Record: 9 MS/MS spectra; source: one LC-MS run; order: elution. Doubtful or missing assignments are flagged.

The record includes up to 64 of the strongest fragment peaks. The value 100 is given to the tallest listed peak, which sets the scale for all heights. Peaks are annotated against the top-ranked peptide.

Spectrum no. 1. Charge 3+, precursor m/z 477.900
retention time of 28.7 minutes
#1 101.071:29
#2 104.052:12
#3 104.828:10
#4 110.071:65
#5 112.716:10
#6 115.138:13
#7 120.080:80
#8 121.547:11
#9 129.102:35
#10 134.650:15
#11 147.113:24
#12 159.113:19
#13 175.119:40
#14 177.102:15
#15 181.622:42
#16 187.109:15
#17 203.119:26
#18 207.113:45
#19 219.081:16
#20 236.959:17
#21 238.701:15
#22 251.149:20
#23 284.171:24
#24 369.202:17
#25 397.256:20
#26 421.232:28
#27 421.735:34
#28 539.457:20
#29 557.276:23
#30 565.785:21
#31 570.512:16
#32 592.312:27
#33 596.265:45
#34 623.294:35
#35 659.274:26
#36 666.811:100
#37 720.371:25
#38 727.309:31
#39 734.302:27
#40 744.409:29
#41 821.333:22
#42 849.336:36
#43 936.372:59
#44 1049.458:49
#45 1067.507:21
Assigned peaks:
y1 +K: 147.113
y2 +H: 284.171
y3 +L: 397.256
y9^2+: 565.785
y10^2+ +D: 623.294
y11^2+ +S: 666.811
b2 +VS: 187.109
y1-18: 129.102
y9-17^2+: 557.276
a2: 159.113
immonium H: 110.071
immonium F: 120.080
Match: VSDEGRFEDLHK (confidence 0.90)
Theoretical neutral mass: 1430.6790 Da | Bonds covered: 6 of 11

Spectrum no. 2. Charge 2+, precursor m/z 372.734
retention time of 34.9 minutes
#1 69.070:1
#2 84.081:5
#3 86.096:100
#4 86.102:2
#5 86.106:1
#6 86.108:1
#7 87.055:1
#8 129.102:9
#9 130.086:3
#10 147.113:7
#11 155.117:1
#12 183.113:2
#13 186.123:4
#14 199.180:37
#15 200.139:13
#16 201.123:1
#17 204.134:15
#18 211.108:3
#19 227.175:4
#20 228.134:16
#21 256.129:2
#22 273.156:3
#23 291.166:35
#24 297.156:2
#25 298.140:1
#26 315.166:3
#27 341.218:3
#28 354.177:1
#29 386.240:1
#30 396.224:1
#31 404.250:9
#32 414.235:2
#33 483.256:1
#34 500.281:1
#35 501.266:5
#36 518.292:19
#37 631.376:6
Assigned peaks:
y1 +K: 147.113
y2 +G: 204.134
y3 +S: 291.166
y4 +L: 404.250
y5 +N: 518.292
y6 +I: 631.376
b2 +LI: 227.175
b3 +N: 341.218
y1-18: 129.102
y1-17: 130.086
y2-18: 186.123
y3-18: 273.156
y4-18: 386.240
y5-18: 500.281
y5-17: 501.266
a2: 199.180
internal-LS-18: 183.113
internal-IN-28: 200.139
internal-LS: 201.123
internal-IN: 228.134
internal-NLS-18: 297.156
internal-NLS: 315.166
immonium K-17: 84.081
immonium L/I: 86.096
immonium N: 87.055
Match: LINLSGK (confidence 0.95)
Theoretical neutral mass: 743.4541 Da | Bonds covered: 6 of 6

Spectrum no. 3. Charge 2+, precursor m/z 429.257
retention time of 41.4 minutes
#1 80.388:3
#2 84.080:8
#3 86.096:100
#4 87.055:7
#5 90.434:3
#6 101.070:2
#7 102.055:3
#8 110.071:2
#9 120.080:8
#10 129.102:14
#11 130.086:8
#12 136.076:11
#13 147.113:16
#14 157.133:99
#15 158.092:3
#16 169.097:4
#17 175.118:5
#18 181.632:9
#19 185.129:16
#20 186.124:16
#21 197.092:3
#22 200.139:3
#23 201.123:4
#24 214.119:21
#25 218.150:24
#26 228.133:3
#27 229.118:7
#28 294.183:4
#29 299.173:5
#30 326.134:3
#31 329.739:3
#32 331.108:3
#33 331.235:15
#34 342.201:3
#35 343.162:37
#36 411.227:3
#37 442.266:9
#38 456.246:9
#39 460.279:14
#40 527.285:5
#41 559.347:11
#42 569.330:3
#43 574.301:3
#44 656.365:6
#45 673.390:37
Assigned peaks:
y1 +K: 147.113
y2 +A: 218.150
y3 +I: 331.235
y4 +E: 460.279
y5 +V: 559.347
y6 +N: 673.390
b2 +AL: 185.129
b3 +N: 299.173
b5 +VE: 527.285
y1-18: 129.102
y1-17: 130.086
y2-18: 200.139
y2-17: 201.123
y4-18: 442.266
y6-17: 656.365
a2: 157.133
internal-NV-28: 186.124
internal-NV: 214.119
internal-LN: 228.133
internal-VE: 229.118
internal-VEI: 342.201
internal-NVE: 343.162
internal-LNVE: 456.246
immonium K-17: 84.080
immonium L/I: 86.096
immonium N: 87.055
immonium E: 102.055
Match: ALNVEIAK (confidence 0.95)
Theoretical neutral mass: 856.5018 Da | Bonds covered: 6 of 7

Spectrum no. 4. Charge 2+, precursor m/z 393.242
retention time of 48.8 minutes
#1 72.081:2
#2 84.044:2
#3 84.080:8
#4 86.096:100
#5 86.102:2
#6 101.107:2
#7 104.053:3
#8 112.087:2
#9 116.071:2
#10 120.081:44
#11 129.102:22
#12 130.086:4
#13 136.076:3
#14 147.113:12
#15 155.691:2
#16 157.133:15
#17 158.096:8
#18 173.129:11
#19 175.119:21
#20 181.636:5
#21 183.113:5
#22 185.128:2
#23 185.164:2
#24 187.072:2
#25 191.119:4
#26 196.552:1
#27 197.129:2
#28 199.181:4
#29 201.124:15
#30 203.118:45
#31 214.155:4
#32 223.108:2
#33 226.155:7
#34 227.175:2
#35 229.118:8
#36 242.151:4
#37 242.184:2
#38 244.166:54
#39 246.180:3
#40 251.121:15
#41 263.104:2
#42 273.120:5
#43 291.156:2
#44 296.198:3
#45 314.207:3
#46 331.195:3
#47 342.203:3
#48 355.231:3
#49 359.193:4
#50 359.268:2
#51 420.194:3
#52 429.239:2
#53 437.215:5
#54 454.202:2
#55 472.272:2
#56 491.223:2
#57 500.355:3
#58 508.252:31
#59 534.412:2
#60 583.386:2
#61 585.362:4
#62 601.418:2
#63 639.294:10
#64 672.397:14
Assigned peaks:
y1 +K: 147.113
y2 +P: 244.166
y3 +D: 359.193
y4 +I: 472.272
y5 +L: 585.362
y6 +S: 672.397
b2 +IS: 201.124
b3 +L: 314.207
y1-18: 129.102
y1-17: 130.086
y2-18: 226.155
b2-18: 183.113
b3-18: 296.198
a2: 173.129
internal-LI-28: 199.181
internal-LI: 227.175
internal-ID: 229.118
internal-LID: 342.203
immonium K-17: 84.080
immonium L/I: 86.096
immonium K: 101.107
Match: ISLIDPK (confidence 0.65); else ISLLDPK (confidence 0.30)

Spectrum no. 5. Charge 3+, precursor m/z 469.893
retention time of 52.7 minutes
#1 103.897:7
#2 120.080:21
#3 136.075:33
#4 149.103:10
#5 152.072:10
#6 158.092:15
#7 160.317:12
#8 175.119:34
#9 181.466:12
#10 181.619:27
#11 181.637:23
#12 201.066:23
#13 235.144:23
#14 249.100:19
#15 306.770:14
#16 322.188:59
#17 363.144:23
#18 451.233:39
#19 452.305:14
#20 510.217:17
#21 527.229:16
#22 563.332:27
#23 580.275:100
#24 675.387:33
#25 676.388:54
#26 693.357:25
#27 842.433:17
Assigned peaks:
y1 +R: 175.119
y2 +F: 322.188
y3 +E: 451.233
y4 +E: 580.275
y5 +I: 693.357
y1-17: 158.092
b2-17: 249.100
b3-17: 363.144
b4-17: 510.217
immonium F: 120.080
Match: QHNFSTIEEFR (confidence 0.99)
Theoretical neutral mass: 1406.6579 Da | Bonds covered: 5 of 10

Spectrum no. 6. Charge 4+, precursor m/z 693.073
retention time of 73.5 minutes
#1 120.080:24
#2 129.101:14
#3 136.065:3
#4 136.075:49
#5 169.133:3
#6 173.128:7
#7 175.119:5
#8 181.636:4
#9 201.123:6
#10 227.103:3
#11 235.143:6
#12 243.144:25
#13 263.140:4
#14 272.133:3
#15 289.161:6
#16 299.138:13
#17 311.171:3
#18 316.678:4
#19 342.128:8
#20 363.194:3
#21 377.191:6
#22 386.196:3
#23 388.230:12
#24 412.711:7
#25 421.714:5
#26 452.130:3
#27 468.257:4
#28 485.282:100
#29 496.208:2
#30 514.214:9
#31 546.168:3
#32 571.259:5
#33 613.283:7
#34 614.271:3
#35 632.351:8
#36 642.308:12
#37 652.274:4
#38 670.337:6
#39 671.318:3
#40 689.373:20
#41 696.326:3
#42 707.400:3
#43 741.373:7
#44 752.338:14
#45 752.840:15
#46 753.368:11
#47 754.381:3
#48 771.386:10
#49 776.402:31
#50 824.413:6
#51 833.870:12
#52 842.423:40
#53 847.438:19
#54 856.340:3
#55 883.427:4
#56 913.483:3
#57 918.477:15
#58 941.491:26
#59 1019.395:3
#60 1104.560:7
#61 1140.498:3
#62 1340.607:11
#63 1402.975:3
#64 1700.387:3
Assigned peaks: no ion series assigned
Match: unassigned

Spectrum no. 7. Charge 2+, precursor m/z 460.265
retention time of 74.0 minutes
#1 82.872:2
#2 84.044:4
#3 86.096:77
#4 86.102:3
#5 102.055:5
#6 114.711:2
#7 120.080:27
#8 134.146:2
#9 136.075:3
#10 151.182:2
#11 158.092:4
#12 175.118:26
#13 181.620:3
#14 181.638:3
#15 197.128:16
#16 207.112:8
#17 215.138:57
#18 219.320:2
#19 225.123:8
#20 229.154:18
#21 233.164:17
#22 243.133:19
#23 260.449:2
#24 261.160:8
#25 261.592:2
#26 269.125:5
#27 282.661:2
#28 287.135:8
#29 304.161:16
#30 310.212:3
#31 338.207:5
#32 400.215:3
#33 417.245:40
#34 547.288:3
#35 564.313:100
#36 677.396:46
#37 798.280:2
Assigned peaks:
y1 +R: 175.118
y2 +E: 304.161
y3 +I: 417.245
y4 +F: 564.313
y4^2+: 282.661
y5 +I: 677.396
b2 +EL: 243.133
y1-17: 158.092
y2-17: 287.135
y3-17: 400.215
y4-17: 547.288
b2-18: 225.123
b3-18: 338.207
a1: 102.055
a2: 215.138
internal-IF-28: 233.164
internal-IF: 261.160
immonium E-18: 84.044
immonium L/I: 86.096
immonium F: 120.080
Match: ELIFIER (confidence 0.90)
Theoretical neutral mass: 918.5175 Da | Bonds covered: 5 of 6

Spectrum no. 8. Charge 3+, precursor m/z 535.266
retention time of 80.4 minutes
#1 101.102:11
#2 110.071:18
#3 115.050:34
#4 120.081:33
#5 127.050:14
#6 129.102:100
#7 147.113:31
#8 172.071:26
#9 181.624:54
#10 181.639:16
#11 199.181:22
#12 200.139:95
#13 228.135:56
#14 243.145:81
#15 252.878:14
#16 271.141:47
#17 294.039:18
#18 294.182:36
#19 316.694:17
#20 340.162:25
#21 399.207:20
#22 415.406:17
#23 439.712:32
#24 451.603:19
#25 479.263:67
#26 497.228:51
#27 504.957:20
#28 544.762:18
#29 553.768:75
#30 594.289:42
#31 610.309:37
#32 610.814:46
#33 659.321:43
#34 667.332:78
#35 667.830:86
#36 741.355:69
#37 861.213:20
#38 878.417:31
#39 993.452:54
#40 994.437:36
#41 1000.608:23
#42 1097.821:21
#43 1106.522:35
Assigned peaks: no ion series assigned
Match: unknown

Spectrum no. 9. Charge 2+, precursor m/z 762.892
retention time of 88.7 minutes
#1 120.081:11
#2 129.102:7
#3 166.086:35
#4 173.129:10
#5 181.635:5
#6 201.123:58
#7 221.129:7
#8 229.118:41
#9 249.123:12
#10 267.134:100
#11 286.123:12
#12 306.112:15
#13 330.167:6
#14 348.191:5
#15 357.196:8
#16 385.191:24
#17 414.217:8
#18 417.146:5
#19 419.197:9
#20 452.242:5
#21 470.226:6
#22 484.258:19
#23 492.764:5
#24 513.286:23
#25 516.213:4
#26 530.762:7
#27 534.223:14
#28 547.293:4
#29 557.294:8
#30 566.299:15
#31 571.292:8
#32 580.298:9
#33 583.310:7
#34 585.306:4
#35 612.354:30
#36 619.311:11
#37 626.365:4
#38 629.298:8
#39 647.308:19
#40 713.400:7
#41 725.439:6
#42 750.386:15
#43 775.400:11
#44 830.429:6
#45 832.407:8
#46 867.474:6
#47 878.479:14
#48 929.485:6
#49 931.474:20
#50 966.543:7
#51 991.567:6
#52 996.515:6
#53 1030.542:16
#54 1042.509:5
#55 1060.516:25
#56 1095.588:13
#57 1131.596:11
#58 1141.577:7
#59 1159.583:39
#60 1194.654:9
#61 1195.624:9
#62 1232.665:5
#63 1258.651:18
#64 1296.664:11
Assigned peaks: no ion series assigned
Match: unidentified

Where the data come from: Species of origin: Arabidopsis thaliana. Conditions of this sample: genotype: DCS1 overexpression (YFP tag); treatment: immunoprecipitation bait DCS1 (YFP tag). The peptides result from digestion with trypsin. Tandem mass spectra were obtained on Orbitrap Fusion by means of HCD fragmentation.